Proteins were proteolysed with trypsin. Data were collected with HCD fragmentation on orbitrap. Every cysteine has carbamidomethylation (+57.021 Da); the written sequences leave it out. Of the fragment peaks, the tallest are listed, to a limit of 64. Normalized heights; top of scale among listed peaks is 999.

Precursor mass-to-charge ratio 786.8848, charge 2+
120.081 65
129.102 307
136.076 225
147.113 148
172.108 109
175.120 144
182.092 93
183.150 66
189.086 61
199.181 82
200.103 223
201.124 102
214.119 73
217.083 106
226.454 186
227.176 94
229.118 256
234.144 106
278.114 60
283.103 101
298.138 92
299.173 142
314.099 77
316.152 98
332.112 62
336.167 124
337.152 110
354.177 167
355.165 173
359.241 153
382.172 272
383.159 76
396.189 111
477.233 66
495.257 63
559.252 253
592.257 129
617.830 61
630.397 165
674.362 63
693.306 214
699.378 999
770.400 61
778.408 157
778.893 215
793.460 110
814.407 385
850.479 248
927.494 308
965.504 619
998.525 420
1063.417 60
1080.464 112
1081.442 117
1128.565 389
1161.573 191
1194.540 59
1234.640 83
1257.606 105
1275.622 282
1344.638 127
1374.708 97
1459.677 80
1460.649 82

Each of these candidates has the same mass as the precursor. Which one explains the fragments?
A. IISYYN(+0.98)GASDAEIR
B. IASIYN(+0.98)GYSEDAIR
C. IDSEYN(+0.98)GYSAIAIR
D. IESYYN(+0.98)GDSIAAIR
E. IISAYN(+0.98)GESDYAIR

Answer: C, IDSEYN(+0.98)GYSAIAIR.

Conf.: near certain, 99%
Fragment annotation: 136.076: immonium Y, 175.120: y1, 201.124: a2, 229.118: b2, 298.138: b3-H2O, 314.099: DSE-H2O internal, 316.152: b3, 332.112: DSE internal, 359.241: y3, 630.397: y6, 793.460: y7, 850.479: y8, 965.504: y9, 1128.565: y10, 1257.606: y11, 1344.638: y12, 1459.677: y13